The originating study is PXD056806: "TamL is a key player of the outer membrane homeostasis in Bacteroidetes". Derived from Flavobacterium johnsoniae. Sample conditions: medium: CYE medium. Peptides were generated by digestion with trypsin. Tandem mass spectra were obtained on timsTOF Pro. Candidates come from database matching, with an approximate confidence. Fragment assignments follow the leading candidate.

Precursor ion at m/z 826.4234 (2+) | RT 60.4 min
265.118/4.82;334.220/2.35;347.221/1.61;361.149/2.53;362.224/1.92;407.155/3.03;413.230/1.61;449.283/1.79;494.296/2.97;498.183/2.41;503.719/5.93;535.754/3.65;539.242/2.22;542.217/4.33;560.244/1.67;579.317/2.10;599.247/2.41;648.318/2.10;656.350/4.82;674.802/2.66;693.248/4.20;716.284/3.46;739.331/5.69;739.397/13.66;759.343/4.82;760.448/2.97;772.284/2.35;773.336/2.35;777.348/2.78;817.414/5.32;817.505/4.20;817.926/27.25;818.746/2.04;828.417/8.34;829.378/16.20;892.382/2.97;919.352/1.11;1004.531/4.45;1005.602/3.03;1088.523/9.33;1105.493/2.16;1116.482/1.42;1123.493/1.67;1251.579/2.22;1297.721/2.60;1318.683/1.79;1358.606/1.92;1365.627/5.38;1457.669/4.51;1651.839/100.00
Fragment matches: 760.448 y7; 1004.531 y9; 1318.683 y11; 648.318 b5; 777.348 b6; 892.382 b7; 503.719 b8(2+); 1105.493 b9; 759.343 b6-H2O; 817.414 prec-H2O(2+); 1651.839 prec
Top candidate: EGFWKEN[Deamidated]NVVTSLK, 75%
Neutral mass: 1650.832 Da